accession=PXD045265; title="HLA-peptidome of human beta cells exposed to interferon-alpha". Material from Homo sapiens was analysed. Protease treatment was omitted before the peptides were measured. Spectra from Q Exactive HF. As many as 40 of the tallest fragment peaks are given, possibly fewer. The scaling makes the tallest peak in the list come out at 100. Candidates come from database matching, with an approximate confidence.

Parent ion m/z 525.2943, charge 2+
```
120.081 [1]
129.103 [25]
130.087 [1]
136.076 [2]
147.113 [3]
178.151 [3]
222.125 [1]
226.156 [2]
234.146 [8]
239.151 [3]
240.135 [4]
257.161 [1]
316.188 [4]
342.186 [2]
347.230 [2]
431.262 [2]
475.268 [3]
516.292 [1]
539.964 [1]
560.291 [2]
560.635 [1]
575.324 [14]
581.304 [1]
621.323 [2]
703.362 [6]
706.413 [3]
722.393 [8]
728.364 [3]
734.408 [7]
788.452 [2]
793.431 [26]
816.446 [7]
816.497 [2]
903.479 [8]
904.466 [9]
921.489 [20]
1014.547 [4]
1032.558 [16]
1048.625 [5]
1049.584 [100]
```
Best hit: KQAFPMISK, 0.99
PTMs: none
Monoisotopic mass: 1048.5739 Da
Precursor error: +0.1 ppm
Backbone bonds with an ion: 7 of 8
Organism: Homo sapiens
Fragment ions:
147.113 y1
234.146 y2
347.230 y3
575.324 y5
722.393 y6
793.431 y7
921.489 y8
257.161 b2
475.268 b4
703.362 b6
816.446 b7
903.479 b8
129.103 y1-18
130.087 y1-17
904.466 y8-17
239.151 b2-18
240.135 b2-17
788.452 a7
516.292 precursor-18(2+)
1049.584 precursor
342.186 PMI internal
120.081 Imm-F